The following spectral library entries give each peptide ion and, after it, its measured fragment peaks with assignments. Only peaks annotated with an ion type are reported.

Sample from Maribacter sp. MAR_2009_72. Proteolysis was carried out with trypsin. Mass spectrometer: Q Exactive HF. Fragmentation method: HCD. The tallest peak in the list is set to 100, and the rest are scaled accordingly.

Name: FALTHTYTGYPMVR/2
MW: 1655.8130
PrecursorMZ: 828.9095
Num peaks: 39
120.08 18 F immonium
136.08 11 Y immonium
175.12 29 y1+
191.12 14 a2+
215.14 8 int(LT)
219.11 35 b2+
239.11 31 int(TH)
332.20 9 b3+
340.16 5 int(THT)
415.23 6 b4-H2O+
433.24 7 b4+
485.25 8 y4-NH3+
502.28 21 y4+
542.31 12 a5+
552.29 9 b5-H2O+
570.31 12 b5+
603.79 40 y10-H2O++
612.79 23 y10++
653.34 9 b6-H2O+
654.31 18 y11-H2O++
663.31 8 y11++
663.82 10 y11++ iso1
665.34 5 y5+
671.35 13 b6+
719.85 7 y12++
722.36 25 y6+
755.37 5 y13++
816.40 5 b7-H2O+
819.91 31 p-H2O++
823.41 39 y7+
986.48 76 y8+
1069.52 10 y9-H2O+
1087.52 100 y9+
1137.53 5 b10-H2O+
1155.53 9 b10+
1206.58 12 y10-H2O+
1224.59 47 y10+
1325.63 21 y11+
1438.71 5 y12+
Certainty: 0.99

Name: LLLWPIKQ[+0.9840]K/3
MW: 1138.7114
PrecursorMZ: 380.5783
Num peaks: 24
84.08 7 K-NH3 immonium
86.10 100 L/I immonium
129.10 15 y1-H2O+
130.09 3 y1-NH3+
147.11 5 y1+
159.09 19 W immonium
183.15 6 int(PI-CO)
199.18 28 a2+
211.14 5 int(PI)
227.18 8 b2+
258.14 2 y2-H2O+
272.17 9 int(LW-CO)
276.16 4 y2+
300.17 6 int(LW)
307.70 2 y5++
339.24 3 int(PIK)
386.24 2 y3-H2O+
392.22 3 y6-NH3++
400.74 3 y6++
404.25 7 y3+
468.28 4 int(PIKQ[+0.9840])
517.33 3 y4+
614.39 33 y5+
800.47 6 y6+
Certainty: 0.99